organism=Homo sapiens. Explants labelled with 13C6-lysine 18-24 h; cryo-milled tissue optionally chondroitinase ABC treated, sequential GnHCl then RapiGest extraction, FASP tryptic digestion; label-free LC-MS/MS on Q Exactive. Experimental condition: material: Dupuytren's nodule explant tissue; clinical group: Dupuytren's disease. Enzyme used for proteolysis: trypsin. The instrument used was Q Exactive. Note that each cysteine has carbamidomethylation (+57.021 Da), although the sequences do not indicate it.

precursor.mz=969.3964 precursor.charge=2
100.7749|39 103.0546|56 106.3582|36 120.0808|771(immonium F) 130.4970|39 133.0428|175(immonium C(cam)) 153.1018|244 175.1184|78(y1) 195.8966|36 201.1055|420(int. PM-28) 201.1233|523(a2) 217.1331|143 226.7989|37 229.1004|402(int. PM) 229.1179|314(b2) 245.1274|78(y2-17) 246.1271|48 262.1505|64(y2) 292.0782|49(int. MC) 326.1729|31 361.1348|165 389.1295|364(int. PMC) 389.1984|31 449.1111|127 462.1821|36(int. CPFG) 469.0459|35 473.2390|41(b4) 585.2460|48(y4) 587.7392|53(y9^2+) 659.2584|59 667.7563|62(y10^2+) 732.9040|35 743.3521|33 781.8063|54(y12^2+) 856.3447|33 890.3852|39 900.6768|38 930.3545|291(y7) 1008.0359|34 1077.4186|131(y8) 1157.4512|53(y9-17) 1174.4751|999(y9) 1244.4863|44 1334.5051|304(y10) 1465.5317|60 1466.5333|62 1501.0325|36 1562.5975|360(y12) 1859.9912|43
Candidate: DLFPMCPFGCQCYSR
Confidence in the match: 0.99
Other contenders: none found
Modified residues: only the fixed ones
Monoisotopic mass: 1936.7729 Da
Backbone bonds with an ion: 10 of 14
Organism: Homo sapiens
Observed mass: 1936.778 Da
Order not shown by the fragments: D1-L2, G9-Q11, C12-Y13